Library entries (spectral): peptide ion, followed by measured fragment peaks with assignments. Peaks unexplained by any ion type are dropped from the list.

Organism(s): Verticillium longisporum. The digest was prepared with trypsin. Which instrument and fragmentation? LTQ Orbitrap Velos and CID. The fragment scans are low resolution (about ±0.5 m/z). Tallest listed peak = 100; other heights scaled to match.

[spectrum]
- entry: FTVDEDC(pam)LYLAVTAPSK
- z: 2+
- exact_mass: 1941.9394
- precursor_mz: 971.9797
[331.28,71] y3
[402.40,52] y4
[503.28,94] y5
[504.41,20] y5 iso1
[602.22,100] y6
[673.59,81] y7
[786.62,47] y8
[848.13,19] y15++
[949.51,75] y9
[950.45,19] y9 iso1
[1236.62,55] y11
[1252.43,27] b10-H2O
[1253.61,12] b10-H2O iso1
[1270.49,17] b10
[1341.57,35] b11
[1351.68,75] y12
[1440.50,26] b12
[1480.81,14] y13
[1541.51,38] b13
[1542.45,20] b13 iso1
[1595.80,41] y14
[1612.60,40] b14
[1694.59,12] y15
Conf.: 0.90